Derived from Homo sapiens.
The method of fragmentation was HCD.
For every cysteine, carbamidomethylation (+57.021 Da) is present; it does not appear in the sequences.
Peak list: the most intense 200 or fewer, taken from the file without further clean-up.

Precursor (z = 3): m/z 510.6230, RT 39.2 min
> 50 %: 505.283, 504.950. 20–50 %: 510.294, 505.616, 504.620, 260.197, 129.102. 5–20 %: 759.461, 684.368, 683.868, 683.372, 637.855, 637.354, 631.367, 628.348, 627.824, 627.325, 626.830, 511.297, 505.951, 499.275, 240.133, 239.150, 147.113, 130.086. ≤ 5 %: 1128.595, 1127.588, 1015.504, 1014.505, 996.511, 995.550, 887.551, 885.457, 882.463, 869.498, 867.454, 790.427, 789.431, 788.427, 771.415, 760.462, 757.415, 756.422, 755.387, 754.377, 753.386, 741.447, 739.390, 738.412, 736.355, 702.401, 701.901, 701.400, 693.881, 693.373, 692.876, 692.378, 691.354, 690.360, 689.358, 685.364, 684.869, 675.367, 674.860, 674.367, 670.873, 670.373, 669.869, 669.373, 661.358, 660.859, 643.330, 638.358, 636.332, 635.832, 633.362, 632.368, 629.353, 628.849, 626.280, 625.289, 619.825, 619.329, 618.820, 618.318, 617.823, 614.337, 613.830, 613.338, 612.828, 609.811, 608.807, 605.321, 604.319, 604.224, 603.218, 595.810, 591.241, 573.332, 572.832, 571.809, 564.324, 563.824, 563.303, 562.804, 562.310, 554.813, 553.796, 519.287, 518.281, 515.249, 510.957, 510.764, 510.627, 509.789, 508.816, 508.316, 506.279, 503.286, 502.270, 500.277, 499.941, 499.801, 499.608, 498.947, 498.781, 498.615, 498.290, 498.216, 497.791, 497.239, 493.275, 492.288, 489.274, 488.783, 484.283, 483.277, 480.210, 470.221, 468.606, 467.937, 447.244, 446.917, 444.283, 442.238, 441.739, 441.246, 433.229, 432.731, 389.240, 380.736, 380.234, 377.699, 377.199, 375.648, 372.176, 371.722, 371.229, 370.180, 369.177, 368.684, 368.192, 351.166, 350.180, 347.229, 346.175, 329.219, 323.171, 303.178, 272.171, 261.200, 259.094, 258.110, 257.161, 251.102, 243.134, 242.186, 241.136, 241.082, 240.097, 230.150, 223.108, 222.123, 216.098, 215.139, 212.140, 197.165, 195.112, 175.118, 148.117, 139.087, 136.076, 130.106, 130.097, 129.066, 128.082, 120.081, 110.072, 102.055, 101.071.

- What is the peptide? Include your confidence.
  QKEEQKKLEELK (prob. 0.99)

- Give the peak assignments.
  - y1, 147.11
- y2, 260.20
- y3, 389.24
- y4, 518.28
- y5, 631.37
- y6, 759.46
- y6(2+), 380.23
- y7, 887.55
- y7(2+), 444.28
- y8(2+), 508.32
- y9(2+), 572.83
- y10(2+), 637.35
- y11(2+), 701.40
- y11(3+), 467.94
- b2, 257.16
- b4, 515.25
- b10(2+), 635.83
- b11(2+), 692.38
- y1-H2O, 129.10
- y1-NH3, 130.09
- y2-H2O, 242.19
- y3-H2O, 371.23
- y6-H2O, 741.45
- y6-NH3(2+), 371.72
- y8-NH3(2+), 499.80
- y9-H2O(2+), 563.82
- y10-H2O(2+), 628.35
- b2-H2O, 239.15
- b2-NH3, 240.13
- b2-H2O(2+), 120.08
- b3-H2O, 368.19
- b3-NH3, 369.18
- b4-H2O, 497.24
- b4-NH3, 498.22
- b5-H2O, 625.29
- b5-NH3, 626.28
- b6-H2O, 753.39
- b6-NH3, 754.38
- b6-H2O(2+), 377.20
- b7-NH3, 882.46
- b7-H2O(2+), 441.25
- b7-NH3(2+), 441.74
- b8-NH3, 995.55
- b8-H2O(2+), 497.79
- b9-H2O(2+), 562.31
- b9-NH3(2+), 562.80
- b10-H2O(2+), 626.83
- b10-NH3(2+), 627.33
- b11-H2O(2+), 683.37
- b11-NH3(2+), 683.87
- a1, 101.07
- precursor-H2O(3+), 504.62
- precursor-NH3(3+), 504.95
- precursor(3+), 510.63
- int. LE-CO, 215.14
- int. EQ-H2O, 240.10
- int. EE-H2O, 241.08
- int. LE, 243.13
- int. EQ, 258.11
- int. EE, 259.09
- int. LEE, 372.18
- immonium E, 102.06
- y1-H2O+i, 130.11
- y1+i, 148.12
- b2-NH3+i, 241.14
- y2+i, 261.20
- b3-NH3+i, 370.18
- b6-H2O(2+)+i, 377.70
- y6(2+)+i, 380.74
- b7-NH3(2+)+i, 442.24
- b8-H2O(2+)+i, 498.29
- precursor-NH3(3+)+i, 505.28
- precursor-NH3(3+)+2i, 505.62
- precursor-NH3(3+)+3i, 505.95
- y8(2+)+i, 508.82
- precursor(3+)+i, 510.96
- y4+i, 519.29
- b9-NH3(2+)+i, 563.30
- y9-H2O(2+)+i, 564.32
- y9(2+)+i, 573.33
- b10-NH3(2+)+i, 627.82
- y10-H2O(2+)+i, 628.85
- y10-H2O(2+)+2i, 629.35
- y5+i, 632.37
- b10(2+)+i, 636.33
- y10(2+)+i, 637.86
- y10(2+)+2i, 638.36
- b11-NH3(2+)+i, 684.37
- b11-NH3(2+)+2i, 684.87
- b11(2+)+i, 692.88
- b11(2+)+2i, 693.37
- b11(2+)+3i, 693.88
- y11(2+)+i, 701.90
- y11(2+)+2i, 702.40
- b6-NH3+i, 755.39
- y6+i, 760.46